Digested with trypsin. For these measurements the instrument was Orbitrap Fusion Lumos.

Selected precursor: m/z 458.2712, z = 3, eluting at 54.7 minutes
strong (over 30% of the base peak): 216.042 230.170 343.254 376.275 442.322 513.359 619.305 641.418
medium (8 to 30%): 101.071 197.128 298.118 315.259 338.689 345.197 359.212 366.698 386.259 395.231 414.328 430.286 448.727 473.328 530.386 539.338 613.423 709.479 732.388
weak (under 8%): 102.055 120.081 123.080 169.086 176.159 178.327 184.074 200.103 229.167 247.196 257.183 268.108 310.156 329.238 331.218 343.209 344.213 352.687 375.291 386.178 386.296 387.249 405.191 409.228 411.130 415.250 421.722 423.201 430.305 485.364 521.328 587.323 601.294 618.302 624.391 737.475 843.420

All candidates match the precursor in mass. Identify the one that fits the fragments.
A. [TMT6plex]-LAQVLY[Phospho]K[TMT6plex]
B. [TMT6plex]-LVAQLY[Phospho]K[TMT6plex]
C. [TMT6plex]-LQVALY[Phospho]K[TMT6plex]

Candidate B, [TMT6plex]-LVAQLY[Phospho]K[TMT6plex]. Looking at matched b and y ions, we get 7 for A, 9 for B and 7 for C.

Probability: 0.99
Fragment ions:
- immonium Q, 101.071
- AQ internal, 200.103
- immonium Y(ph), 216.042
- whole tag, 230.170
- y_2²⁺, 310.156
- a_1, 315.259
- b_1, 343.254
- y_3²⁺, 366.698
- y_1, 376.275
- a_2, 414.328
- b_2, 442.322
- a_3, 485.364
- b_3, 513.359
- y_2-H2O, 601.294
- a_4, 613.423
- y_2, 619.305
- b_4-NH3, 624.391
- b_4, 641.418
- y_3, 732.388
- b_5-NH3, 737.475
- y_4-NH3, 843.420